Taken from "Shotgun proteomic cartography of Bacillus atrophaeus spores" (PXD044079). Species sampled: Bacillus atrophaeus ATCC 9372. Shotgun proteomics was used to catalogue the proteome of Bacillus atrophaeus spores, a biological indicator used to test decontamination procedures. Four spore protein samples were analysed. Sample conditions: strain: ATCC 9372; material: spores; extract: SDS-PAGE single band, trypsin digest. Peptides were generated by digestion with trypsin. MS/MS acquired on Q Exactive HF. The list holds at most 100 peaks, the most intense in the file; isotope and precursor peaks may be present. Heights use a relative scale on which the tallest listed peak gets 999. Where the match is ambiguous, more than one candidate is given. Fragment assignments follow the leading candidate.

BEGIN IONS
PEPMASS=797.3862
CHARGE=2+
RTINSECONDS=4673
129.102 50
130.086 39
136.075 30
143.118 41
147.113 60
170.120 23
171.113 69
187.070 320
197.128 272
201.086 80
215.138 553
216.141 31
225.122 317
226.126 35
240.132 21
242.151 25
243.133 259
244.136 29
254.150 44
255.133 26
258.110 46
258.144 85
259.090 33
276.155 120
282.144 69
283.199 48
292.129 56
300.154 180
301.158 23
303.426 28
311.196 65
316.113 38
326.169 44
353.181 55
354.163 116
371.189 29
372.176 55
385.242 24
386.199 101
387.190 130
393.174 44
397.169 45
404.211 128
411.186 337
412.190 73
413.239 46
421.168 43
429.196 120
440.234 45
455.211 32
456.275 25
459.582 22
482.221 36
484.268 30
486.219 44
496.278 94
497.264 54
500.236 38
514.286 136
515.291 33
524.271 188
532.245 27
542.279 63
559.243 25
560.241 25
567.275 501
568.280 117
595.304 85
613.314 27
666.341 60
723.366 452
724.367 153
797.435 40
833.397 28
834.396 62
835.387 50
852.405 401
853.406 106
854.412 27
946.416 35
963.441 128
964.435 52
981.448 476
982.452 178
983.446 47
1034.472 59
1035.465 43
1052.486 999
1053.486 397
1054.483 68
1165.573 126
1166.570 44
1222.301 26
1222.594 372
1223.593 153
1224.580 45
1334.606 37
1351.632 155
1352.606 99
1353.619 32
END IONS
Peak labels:
y9	1052.486
a2	215.138
y4	567.275
y8	981.448
y6	723.366
y7	852.405
y9 isotope	1053.486
y11	1222.594
b4-H2O	411.186
internal EG	187.070
b2-H2O	225.122
b2	243.133
b5-H2O	524.271
internal LEG	300.154
y8 isotope	982.452
y12	1351.632
y11 isotope	1223.593
y6 isotope	724.367
a5	514.286
y3-NH3	387.190
y8-H2O	963.441
y3	404.211
y10	1165.573
y2	276.155
b4	429.196
y4 isotope	568.280
b3-H2O	354.163
y7 isotope	853.406
y3-H2O	386.199
b6-H2O	595.304
y2-H2O	258.144
internal AE	201.086
b4-H2O isotope	412.190
internal GL	171.113
internal LEG-H2O	282.144
y9 2nd isotope	1054.483
b5	542.279
y7-H2O	834.396
y5	666.341
y1	147.113
y9-H2O	1034.472
internal YQ	292.129
b3	372.176
y1-H2O	129.102
y7-NH3	835.387
internal LEGL	413.239
internal QE	258.110
y10 isotope	1166.570
internal YQE	421.168
internal GL-CO	143.118
y1-NH3	130.086
internal EEG	316.113
y12-NH3	1334.606
y8-H2O++	482.221
b2-H2O isotope	226.126
internal EE	259.090
a5 isotope	515.291
a2 isotope	216.141
Imm-Y	136.075
b2 isotope	244.136
internal EGLA	371.189
y7 2nd isotope	854.412
b6	613.314
internal GLA	242.151
internal LEG isotope	301.158
Assignment: ELEGLAEEGVYQEK (secure, 99%)
Modified residues: none | Mass error: +0.5 ppm | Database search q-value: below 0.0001 | From protein: Bifunctional cytochrome P450/NADPH--P450 reductase (BATR1942_01195, A0ABN3Z921) | Location: 792-805 | Measured neutral mass: 1592.758 Da | Stretches of unproven order: E1-L2